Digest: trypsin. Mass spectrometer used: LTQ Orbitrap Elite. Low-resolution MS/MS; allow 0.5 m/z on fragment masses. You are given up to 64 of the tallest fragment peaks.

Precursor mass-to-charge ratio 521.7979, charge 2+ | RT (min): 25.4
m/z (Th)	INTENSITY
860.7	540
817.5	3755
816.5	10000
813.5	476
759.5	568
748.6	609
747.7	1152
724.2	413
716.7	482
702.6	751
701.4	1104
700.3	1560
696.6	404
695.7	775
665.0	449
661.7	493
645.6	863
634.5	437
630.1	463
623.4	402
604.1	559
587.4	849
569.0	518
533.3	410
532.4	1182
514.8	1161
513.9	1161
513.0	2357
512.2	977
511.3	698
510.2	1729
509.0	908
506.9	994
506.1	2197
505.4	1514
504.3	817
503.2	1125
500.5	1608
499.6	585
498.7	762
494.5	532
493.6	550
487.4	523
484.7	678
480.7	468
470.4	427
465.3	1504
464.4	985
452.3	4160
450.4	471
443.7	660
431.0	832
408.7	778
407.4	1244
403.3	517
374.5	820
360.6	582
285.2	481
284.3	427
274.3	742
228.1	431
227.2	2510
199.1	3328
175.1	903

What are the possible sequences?
- LLGGGIEEVR | 99%

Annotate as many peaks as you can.
175.1 [y1], 199.1 [a2], 227.2 [b2], 274.3 [y2], 284.3 [b3], 403.3 [y3], 465.3 [y9(2+)], 513.0 [prec-H2O(2+)], 532.4 [y4], 533.3 [y4 isotope], 645.6 [y5], 759.5 [y7], 816.5 [y8], 817.5 [y8 isotope]

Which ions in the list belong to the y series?
y1, y2, y3, y4, y5, y7, y8 and y9.

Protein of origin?
Dihydrolipoamide dehydrogenase, putative (Tb03.26J7.650, Q580K3), residues 137 to 146.

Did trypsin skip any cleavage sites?
None present.